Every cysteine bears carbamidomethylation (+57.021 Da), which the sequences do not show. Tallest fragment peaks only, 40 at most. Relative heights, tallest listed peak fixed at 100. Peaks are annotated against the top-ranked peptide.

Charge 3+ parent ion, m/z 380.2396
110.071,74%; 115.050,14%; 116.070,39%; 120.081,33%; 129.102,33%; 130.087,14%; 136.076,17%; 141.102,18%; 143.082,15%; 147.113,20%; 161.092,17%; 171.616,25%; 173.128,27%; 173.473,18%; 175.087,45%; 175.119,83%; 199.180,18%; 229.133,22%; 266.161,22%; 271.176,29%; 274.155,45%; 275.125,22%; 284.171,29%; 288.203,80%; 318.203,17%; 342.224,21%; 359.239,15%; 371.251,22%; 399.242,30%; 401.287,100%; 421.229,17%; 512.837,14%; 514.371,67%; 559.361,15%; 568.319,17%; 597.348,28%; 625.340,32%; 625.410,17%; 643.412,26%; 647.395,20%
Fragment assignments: 175.119 is y1 +R, 288.203 is y2 +L, 401.287 is y3 +I, 514.371 is y4 +L, 643.412 is y5 +E, 399.242 is b2 +RK(+114.04), 625.340 is b4 +PE, 271.176 is y2-NH3, 371.251 is a2, 597.348 is a4
Putative peptide: RK(+114.04)PELILR
Match confidence: 90%
Not ruled out: RK(+114.04)PEIILR (10%)
Modifications: a diglycine remnant of ubiquitin on K2; Precursor mass error: -1.1 ppm; Residues whose order the peaks leave open: R1-K2

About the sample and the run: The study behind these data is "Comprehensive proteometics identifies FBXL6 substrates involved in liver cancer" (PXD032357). Sample source (organism): Mus musculus. The sample: material: liver tissue; health: tumour-adjacent tissue. Digested with trypsin. Setup: Orbitrap Fusion, HCD.